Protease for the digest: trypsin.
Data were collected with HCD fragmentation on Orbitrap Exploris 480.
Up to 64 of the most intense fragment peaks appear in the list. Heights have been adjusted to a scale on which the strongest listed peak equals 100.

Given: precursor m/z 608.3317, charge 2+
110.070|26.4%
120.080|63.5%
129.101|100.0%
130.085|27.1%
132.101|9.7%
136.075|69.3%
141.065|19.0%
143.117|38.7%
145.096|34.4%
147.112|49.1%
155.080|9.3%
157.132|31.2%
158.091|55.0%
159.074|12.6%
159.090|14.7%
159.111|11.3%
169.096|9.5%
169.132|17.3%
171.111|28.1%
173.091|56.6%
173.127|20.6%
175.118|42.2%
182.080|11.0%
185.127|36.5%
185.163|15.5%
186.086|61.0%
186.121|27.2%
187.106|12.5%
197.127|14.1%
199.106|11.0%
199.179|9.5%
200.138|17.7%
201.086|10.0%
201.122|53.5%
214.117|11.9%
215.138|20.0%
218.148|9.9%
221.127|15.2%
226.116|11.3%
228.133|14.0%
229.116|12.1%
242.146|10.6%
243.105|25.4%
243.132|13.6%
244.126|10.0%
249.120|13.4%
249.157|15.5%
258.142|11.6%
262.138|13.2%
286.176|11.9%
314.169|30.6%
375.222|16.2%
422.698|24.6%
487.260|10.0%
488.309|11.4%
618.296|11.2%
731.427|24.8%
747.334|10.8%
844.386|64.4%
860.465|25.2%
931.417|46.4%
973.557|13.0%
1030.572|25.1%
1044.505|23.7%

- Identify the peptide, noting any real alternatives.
  NAGLEGSVIIDK
Estimated confidence: 0.99
Alternative assignments: none in contention

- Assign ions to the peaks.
  y1-H2O = 129.101; y1-NH3 = 130.085; y1 = 147.112; a2 = 158.091; b2 = 186.086; int. AGL = 242.146; b3 = 243.105; y2-H2O = 244.126; y2 = 262.138; y3 = 375.222; y4 = 488.309; y7 = 731.427; y8 = 860.465; y9 = 973.557; y10 = 1030.572

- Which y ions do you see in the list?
  y1, y2, y3, y4, y7, y8, y9 and y10.

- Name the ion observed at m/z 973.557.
  m/z 973.557 corresponds to y9, i.e. the last 9 residues (LEGSVIIDK), charge 1+.

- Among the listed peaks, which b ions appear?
  b2 and b3.

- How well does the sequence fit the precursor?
  Compared with the calculated m/z (608.3326), the error amounts to -1.5 ppm.